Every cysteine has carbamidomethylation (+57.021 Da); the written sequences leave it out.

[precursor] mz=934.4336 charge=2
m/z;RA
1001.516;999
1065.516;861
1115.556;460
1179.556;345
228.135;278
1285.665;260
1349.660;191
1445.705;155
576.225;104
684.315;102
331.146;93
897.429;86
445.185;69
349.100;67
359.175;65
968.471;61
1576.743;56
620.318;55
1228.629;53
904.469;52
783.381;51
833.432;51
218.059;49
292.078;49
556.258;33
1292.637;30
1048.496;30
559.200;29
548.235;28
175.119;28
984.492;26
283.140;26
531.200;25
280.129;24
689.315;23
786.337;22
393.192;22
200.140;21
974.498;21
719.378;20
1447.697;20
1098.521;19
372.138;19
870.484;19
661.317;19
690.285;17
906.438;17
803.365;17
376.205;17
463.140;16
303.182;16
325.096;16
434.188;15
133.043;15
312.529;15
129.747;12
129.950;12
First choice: INMCGLNPANVQYM[+15.9949]AR
How sure: 99%
Chemical formula: C77H126N24O24S3
Theoretical neutral mass: 1866.8539 Da
Precursor error: -0.7 ppm
Cleavages seen: 13 of 15
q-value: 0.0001
Protein match: Aspartate aminotransferase (LOC113492937, A0A7E5VE02)
Protein positions: 381-396
Species: Trichoplusia ni
Residues the ladder does not order: I1-N2, M14-A15
Explained peaks:
133.043: Imm-C(cam)
175.119: y1+
200.140: a2+
218.059: internal-CG
228.135: b2+
283.140: internal-NPA
292.078: internal-MC
331.146: internal-CGL
349.100: internal-MCG
359.175: b3+
393.192: y3+
445.185: internal-CGLN
463.140: internal-NMCG
548.235: a5+
556.258: y4+
559.200: b5-NH3+
576.225: b5+
620.318: y5-CH4SO+
661.317: a6+
684.315: y5+
689.315: b6+
783.381: y6+
786.337: b7-NH3+
803.365: b7+
833.432: y7-CH4SO+
897.429: y7+
904.469: y8-CH4SO+
968.471: y8+
1001.516: y9-CH4SO+
1048.496: y9-NH3+
1065.516: y9+
1115.556: y10-CH4SO+
1179.556: y10+
1285.665: y12-CH4SO+
1292.637: y11+
1349.660: y12+
1445.705: y13-CH4SO+
1576.743: y14-CH4SO+

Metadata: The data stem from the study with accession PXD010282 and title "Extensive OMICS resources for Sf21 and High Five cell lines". The study covers Spodoptera frugiperda and Trichoplusia ni. Recorded for this sample: strain: High Five; material: cells; extract: tryptic peptides, high pH reversed-phase prefractionated; method: MaxQuant Andromeda peak list, HCD FTMS. Digestion was done with trypsin. Where isotope peaks gave a fragment's charge, it was converted to its singly charged m/z.